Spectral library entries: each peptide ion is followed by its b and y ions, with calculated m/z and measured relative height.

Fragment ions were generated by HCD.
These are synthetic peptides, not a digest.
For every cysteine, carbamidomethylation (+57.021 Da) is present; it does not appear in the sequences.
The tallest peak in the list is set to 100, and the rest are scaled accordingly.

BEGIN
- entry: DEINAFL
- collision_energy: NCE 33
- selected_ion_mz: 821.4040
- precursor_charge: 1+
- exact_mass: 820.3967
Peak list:
[543.241, 63] (b5)
[472.204, 23] (b4)
[358.161, 36] (b3)
[279.170, 24] (y2)
[245.077, 100] (b2)
[132.102, 5] (y1)
END

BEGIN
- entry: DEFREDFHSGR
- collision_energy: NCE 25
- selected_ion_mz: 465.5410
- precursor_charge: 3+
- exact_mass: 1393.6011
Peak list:
[939.384, 17] (b7)
[792.316, 70] (b6)
[677.289, 6] (b5)
[640.294, 2] (y10^2+)
[603.300, 2] (y5)
[582.241, 2] (b9^2+)
[575.773, 27] (y9^2+)
[548.246, 7] (b4)
[538.725, 10] (b8^2+)
[502.239, 3] (y8^2+)
[456.231, 16] (y4)
[424.188, 1] (y7^2+)
[396.662, 2] (b6^2+)
[359.667, 4] (y6^2+)
[319.172, 49] (y3)
[302.154, 100] (y5^2+)
[245.077, 6] (b2)
[232.140, 4] (y2)
[228.619, 31] (y4^2+)
[175.119, 2] (y1)
END

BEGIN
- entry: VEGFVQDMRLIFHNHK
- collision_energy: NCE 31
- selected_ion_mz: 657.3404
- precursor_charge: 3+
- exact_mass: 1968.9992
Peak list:
[935.973, 36] (y15^2+)
[871.451, 100] (y14^2+)
[843.925, 3] (b14^2+)
[842.941, 9] (y13^2+)
[769.406, 23] (y12^2+)
[719.872, 18] (y11^2+)
[682.342, 10] (y5)
[655.843, 4] (y10^2+)
[598.329, 16] (y9^2+)
[535.274, 6] (y4)
[433.208, 2] (b4)
[398.215, 10] (y3)
[286.140, 9] (b3)
[284.172, 7] (y2)
[229.118, 39] (b2)
[147.113, 4] (y1)
END

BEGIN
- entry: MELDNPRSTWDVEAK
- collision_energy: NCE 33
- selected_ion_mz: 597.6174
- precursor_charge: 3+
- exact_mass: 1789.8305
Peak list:
[1444.653, 1] (b12)
[1345.584, 1] (b11)
[1188.601, 2] (y10)
[935.447, 3] (y8)
[848.415, 2] (y7)
[830.402, 64] (y14^2+)
[765.881, 100] (y13^2+)
[747.367, 3] (y6)
[709.339, 35] (y12^2+)
[673.296, 2] (b11^2+)
[651.826, 34] (y11^2+)
[594.804, 18] (y10^2+)
[561.288, 6] (y5)
[489.201, 1] (b4)
[446.261, 24] (y4)
[374.174, 3] (b3)
[347.193, 12] (y3)
[261.090, 50] (b2)
[218.150, 56] (y2)
[147.113, 26] (y1)
END

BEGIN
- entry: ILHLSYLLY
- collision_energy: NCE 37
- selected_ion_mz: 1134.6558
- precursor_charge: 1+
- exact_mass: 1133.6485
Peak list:
[840.498, 2] (b7)
[727.414, 8] (b6)
[564.350, 9] (b5)
[477.318, 9] (b4)
[364.234, 100] (b3)
[295.165, 2] (y2)
[227.175, 2] (b2)
END

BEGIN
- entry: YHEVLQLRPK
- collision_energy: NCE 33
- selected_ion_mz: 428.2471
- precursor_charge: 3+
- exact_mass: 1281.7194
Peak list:
[982.604, 7] (y8)
[853.562, 12] (y7)
[770.383, 2] (b6)
[754.493, 26] (y6)
[642.325, 10] (b5)
[641.409, 65] (y5)
[560.335, 17] (y9^2+)
[529.241, 59] (b4)
[520.288, 3] (b8^2+)
[513.351, 86] (y4)
[491.806, 5] (y8^2+)
[430.172, 96] (b3)
[427.285, 2] (y7^2+)
[400.267, 30] (y3)
[377.750, 8] (y6^2+)
[321.208, 3] (y5^2+)
[301.130, 100] (b2)
[257.179, 1] (y4^2+)
[244.166, 28] (y2)
[147.113, 23] (y1)
END

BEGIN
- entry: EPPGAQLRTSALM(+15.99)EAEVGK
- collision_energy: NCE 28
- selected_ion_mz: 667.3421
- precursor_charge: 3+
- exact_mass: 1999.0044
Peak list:
[963.482, 3] (y9)
[892.444, 9] (y8)
[887.462, 100] (y17^2+)
[838.935, 23] (y16^2+)
[810.425, 8] (y15^2+)
[779.360, 13] (y7)
[774.906, 23] (y14^2+)
[710.877, 15] (y13^2+)
[654.335, 8] (y12^2+)
[632.325, 10] (y6)
[503.282, 4] (y5)
[446.726, 3] (y8^2+)
[432.245, 3] (y4)
[390.184, 2] (y7^2+)
[303.203, 7] (y3)
[227.103, 6] (b2)
[204.134, 8] (y2)
[147.113, 5] (y1)
END

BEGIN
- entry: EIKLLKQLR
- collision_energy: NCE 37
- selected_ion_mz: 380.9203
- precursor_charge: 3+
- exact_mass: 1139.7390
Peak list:
[898.620, 1] (y7)
[770.525, 26] (y6)
[657.441, 41] (y5)
[544.357, 54] (y4)
[484.313, 6] (b4)
[449.813, 5] (y7^2+)
[416.262, 100] (y3)
[385.766, 3] (y6^2+)
[329.224, 4] (y5^2+)
[288.203, 51] (y2)
[272.682, 5] (y4^2+)
[243.134, 1] (b2)
[175.119, 75] (y1)
END

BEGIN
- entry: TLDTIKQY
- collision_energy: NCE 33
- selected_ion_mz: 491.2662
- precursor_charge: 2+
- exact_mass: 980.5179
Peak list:
[880.477, 5] (y7)
[800.451, 19] (b7)
[767.393, 100] (y6)
[652.366, 32] (y5)
[551.319, 23] (y4)
[438.235, 97] (y3)
[431.214, 13] (b4)
[330.166, 49] (b3)
[310.140, 32] (y2)
[215.139, 92] (b2)
[182.081, 69] (y1)
END

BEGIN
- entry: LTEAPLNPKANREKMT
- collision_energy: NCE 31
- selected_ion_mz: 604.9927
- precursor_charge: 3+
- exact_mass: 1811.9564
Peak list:
[1188.615, 6] (y10)
[1074.572, 23] (y9)
[977.520, 2] (y8)
[850.443, 57] (y15^2+)
[849.425, 7] (y7)
[799.920, 91] (y14^2+)
[735.398, 59] (y13^2+)
[699.880, 100] (y12^2+)
[651.353, 4] (y11^2+)
[594.811, 13] (y10^2+)
[537.790, 7] (y9^2+)
[512.271, 5] (b5)
[415.219, 4] (b4)
[379.201, 3] (y3)
[344.182, 6] (b3)
[215.139, 28] (b2)
[120.066, 6] (y1)
END

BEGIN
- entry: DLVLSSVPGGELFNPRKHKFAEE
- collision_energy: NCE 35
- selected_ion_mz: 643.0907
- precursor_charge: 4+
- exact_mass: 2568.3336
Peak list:
[1255.654, 1] (y10)
[1141.611, 3] (y9)
[1065.042, 6] (y19^2+)
[1021.526, 3] (y18^2+)
[978.010, 2] (y17^2+)
[928.476, 97] (y16^2+)
[888.457, 1] (y7)
[879.950, 31] (y15^2+)
[851.439, 9] (y14^2+)
[822.928, 2] (y13^2+)
[760.362, 3] (y6)
[758.407, 11] (y12^2+)
[741.408, 1] (b20^3+)
[701.865, 8] (y11^2+)
[652.343, 3] (y17^3+)
[628.331, 4] (y10^2+)
[623.304, 6] (y5)
[619.320, 100] (y16^3+)
[615.335, 2] (b6)
[571.309, 4] (y9^2+)
[528.303, 3] (b5)
[495.209, 2] (y4)
[441.271, 13] (b4)
[328.187, 55] (b3)
[277.103, 2] (y2)
[229.118, 95] (b2)
[148.060, 9] (y1)
END

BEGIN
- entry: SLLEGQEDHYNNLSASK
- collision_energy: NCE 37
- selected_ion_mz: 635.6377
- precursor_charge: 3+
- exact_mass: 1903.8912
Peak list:
[1462.656, 3] (y13)
[1400.608, 1] (b12)
[1277.576, 6] (y11)
[1148.533, 7] (y10)
[1033.506, 13] (y9)
[896.447, 25] (y8)
[852.895, 9] (y15^2+)
[796.353, 13] (y14^2+)
[733.384, 19] (y7)
[731.831, 33] (y13^2+)
[639.291, 7] (y11^2+)
[619.341, 10] (y6)
[586.765, 3] (b10^2+)
[574.770, 6] (y10^2+)
[517.257, 10] (y9^2+)
[505.298, 9] (y5)
[505.233, 1] (b9^2+)
[392.214, 47] (y4)
[314.207, 8] (b3)
[305.182, 32] (y3)
[234.145, 62] (y2)
[201.123, 100] (b2)
[147.113, 33] (y1)
END

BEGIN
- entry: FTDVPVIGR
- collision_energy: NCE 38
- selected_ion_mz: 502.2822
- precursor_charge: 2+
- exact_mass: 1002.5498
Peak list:
[856.489, 10] (y8)
[755.441, 31] (y7)
[640.414, 26] (y6)
[541.346, 100] (y5)
[444.293, 5] (y4)
[364.150, 20] (b3)
[345.224, 6] (y3)
[271.176, 5] (y5^2+)
[249.123, 9] (b2)
[232.140, 4] (y2)
[175.119, 7] (y1)
END